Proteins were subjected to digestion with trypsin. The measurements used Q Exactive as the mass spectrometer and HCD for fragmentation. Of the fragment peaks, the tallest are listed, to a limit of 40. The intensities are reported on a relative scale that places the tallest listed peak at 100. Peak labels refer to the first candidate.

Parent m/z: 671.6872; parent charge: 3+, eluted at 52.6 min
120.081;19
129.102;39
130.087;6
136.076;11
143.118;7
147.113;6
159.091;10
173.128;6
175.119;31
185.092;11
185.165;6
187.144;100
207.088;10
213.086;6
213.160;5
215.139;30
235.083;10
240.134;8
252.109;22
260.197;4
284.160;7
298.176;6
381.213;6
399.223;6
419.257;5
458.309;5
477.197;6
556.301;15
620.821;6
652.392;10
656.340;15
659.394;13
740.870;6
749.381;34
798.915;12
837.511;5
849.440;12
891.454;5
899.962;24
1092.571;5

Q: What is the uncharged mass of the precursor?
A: Multiplying (m/z − 1.00728) by 3 gives a neutral mass of 2012.040 Da.

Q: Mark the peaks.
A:
  175.119 y1 +R
  659.394 y5
  556.301 y9++
  620.821 y10++ +E
  656.340 y11++ +A
  749.381 y12++ +W
  798.915 y13++ +V
  849.440 y14++ +T
  899.962 y15++ +T
  215.139 b2 +TL
  740.870 y12-NH3++
  891.454 y15-NH3++
  298.176 b3-H2O
  399.223 b4-H2O
  187.144 a2
  159.091 imm W

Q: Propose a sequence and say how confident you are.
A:
  TLTTVWAEHLSDEAKRR (0.99)

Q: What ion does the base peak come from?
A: The ion observed at m/z 187.144 is a2. It represents the first 2 residues (TL), charge 1+, minus CO.

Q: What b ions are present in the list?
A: b2.

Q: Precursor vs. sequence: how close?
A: Against the calculated m/z of 671.6886, the error is -2.1 ppm.

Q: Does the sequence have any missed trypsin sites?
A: 2 skipped, after K15 and R16.